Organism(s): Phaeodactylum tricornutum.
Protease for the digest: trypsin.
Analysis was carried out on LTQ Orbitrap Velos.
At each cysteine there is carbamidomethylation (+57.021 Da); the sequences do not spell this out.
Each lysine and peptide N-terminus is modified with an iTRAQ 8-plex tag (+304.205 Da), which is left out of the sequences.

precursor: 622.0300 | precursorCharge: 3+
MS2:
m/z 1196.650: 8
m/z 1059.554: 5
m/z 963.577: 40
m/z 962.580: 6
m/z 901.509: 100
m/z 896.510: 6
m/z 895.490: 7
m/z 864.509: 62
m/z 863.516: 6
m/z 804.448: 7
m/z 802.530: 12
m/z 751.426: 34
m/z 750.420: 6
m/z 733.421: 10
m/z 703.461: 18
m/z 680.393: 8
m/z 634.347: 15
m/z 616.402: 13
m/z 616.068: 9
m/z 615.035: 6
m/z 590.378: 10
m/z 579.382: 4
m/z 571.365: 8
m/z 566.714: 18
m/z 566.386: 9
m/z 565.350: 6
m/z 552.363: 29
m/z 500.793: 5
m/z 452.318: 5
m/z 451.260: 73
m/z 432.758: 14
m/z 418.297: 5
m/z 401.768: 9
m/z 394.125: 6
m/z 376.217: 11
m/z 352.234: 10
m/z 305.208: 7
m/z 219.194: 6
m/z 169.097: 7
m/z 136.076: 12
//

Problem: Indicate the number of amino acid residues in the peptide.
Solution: Residues: 15.

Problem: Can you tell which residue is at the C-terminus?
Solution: Arginine (R)

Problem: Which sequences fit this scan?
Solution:
#1 LFDALVPAVTTTVGR [confident, 99%]

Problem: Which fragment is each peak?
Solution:
169.097,internal PA
418.297,b1
451.260,y9++
500.793,y10++
634.347,y6
680.393,b3
733.421,y7
751.426,b4
804.448,y8
864.509,b5
901.509,y9
963.577,b6

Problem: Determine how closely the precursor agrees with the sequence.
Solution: The theoretical m/z is 622.0330, which gives an error of -4.9 ppm.

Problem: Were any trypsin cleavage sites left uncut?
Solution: No, none.

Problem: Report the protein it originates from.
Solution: Uncharacterized protein (PTTT1_LOCUS49118, A0A8J9XCA2), residues 453 to 467.

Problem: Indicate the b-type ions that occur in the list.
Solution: b1, b3, b4, b5 and b6.